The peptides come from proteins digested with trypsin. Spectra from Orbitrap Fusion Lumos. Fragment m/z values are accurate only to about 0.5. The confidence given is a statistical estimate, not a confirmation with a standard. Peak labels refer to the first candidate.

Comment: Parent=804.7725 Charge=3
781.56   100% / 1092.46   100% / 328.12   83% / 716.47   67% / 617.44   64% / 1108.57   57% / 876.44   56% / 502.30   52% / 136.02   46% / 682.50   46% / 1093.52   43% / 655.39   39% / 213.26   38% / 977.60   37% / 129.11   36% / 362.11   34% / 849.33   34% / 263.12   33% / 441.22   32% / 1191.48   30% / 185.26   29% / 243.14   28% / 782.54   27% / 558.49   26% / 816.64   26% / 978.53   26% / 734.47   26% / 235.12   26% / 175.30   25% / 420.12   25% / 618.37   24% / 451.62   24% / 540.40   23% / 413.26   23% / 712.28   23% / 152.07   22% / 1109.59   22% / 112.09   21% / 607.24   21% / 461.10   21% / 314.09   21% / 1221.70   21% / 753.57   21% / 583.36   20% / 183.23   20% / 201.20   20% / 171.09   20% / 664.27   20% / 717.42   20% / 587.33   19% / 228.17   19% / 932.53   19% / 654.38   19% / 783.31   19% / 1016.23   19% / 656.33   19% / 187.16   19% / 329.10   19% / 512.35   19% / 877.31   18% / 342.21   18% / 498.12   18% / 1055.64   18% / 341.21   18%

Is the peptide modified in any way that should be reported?
Yes, namely carbamidomethylation on C15.

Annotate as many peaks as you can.
y1 +R 175.30
y3++ +II 201.20
y4 +T 502.30
y5 +D 617.44
y6 +V 716.47
y7 +C[+57.0215] 876.44
y8 +T 977.60
y9 +D 1092.46
y10 +V 1191.48
y14++ 816.64
b2 +VK 228.17
b3 +I 341.21
b3++ 171.09
b5 +EI 583.36
b6 +V 682.50
b7 +V 781.56
b10 +PDD 1108.57
b11 +I 1221.70
b15++ 849.33
a7 753.57
y5 isotope 618.37
y6 isotope 717.42
b7 isotope 782.54
y7 isotope 877.31
y8 isotope 978.53
y9 isotope 1093.52
b10 isotope 1109.59

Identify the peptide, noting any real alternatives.
1) VKIEIVVPDDIVDTC[+57.0215]VDTIIR - almost certain, 99%